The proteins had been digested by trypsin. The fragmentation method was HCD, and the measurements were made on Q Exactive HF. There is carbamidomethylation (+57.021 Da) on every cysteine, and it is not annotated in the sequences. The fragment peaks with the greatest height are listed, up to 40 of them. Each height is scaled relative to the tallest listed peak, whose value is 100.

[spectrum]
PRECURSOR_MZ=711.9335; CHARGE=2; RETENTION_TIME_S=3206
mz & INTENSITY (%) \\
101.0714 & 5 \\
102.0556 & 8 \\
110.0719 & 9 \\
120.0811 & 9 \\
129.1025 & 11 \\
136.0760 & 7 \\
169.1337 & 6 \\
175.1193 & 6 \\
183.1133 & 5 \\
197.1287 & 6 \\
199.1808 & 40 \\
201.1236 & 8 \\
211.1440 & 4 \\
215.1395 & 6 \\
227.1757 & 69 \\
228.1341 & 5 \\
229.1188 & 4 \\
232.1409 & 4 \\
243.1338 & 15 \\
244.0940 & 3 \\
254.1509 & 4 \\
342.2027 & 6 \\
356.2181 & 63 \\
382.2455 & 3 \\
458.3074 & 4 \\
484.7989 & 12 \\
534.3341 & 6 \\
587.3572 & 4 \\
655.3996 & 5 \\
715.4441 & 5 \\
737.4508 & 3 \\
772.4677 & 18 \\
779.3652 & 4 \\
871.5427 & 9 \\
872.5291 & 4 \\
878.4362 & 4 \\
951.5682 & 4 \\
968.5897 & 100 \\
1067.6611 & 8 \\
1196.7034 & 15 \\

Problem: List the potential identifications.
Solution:
1. ILEVPVGKELLGR (almost certain, 99%)

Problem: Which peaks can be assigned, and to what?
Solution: imm(E) 102.0556 | internal VP-CO 169.1337 | y1 175.1193 | internal VP 197.1287 | a2 199.1808 | internal EV-CO 201.1236 | internal LE-CO 215.1395 | b2 227.1757 | internal EV 229.1188 | y2 232.1409 | internal LE 243.1338 | internal PVG 254.1509 | internal LEV 342.2027 | b3 356.2181 | internal PVGK 382.2455 | y4 458.3074 | y9++ 484.7989 | y10++ 534.3341 | y5 587.3572 | y12++ 655.3996 | y6 715.4441 | y7 772.4677 | y8 871.5427 | y9-NH3 951.5682 | y9 968.5897 | y10 1067.6611 | y11 1196.7034

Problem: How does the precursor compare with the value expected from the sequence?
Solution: m/z calculated: 711.9376. Resulting error: -5.7 ppm.

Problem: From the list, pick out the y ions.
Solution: y1, y2, y4, y5, y6, y7, y8, y9, y10, y11 and y12.

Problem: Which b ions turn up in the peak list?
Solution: b2 and b3.

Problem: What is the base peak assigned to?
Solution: The ion at m/z 968.5897 is y9, corresponding to the last 9 residues (PVGKELLGR), charge 1+.